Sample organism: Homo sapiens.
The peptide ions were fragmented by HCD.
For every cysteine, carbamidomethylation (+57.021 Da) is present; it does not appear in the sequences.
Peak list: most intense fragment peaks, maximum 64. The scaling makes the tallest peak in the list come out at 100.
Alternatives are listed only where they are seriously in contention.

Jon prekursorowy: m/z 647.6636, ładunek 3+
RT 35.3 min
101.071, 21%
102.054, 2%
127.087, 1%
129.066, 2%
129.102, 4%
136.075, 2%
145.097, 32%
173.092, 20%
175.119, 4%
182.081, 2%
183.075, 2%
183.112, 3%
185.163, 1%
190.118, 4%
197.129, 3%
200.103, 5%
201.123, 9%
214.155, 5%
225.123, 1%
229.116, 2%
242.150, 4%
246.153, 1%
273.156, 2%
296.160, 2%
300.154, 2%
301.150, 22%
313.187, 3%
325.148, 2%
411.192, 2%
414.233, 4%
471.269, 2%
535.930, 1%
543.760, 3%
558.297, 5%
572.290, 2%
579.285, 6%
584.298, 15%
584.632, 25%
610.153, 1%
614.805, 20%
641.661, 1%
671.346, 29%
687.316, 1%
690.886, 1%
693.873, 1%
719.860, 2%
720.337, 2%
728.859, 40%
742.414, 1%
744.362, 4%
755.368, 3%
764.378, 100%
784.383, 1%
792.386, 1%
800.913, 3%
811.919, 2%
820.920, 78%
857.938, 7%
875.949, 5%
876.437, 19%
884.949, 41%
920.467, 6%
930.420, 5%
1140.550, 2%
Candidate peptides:
  TAQLADLAARGEGESPQAR 99%
Modifications: none; Chemical formula: C79H133N27O30; Precursor mass error: -1.1 ppm; Bond coverage: 15 of 18
Assignments:
y15++ 764.38
y16++ 820.92
y17++ 884.95
y14++ 728.86
a2 145.10
y13++ 671.35
b3 301.15
Imm-Q 101.07
y12++ 614.81
b2 173.09
y17-NH3++ 876.44
internal DL-CO 201.12
y18++ 920.47
y11++ 579.29
y9 930.42
internal QL-CO 214.16
y17-H2O++ 875.95
y5 558.30
internal AQ 200.10
y1 175.12
b4 414.23
y7 744.36
internal QL 242.15
internal AQL 313.19
y15-H2O++ 755.37
y14-H2O++ 719.86
internal LAD 300.15
Imm-E 102.05
y16-H2O++ 811.92
internal DL 229.12
y4 471.27
a3 273.16
p-H2O+++ 641.66
b16++ 784.38
y2 246.15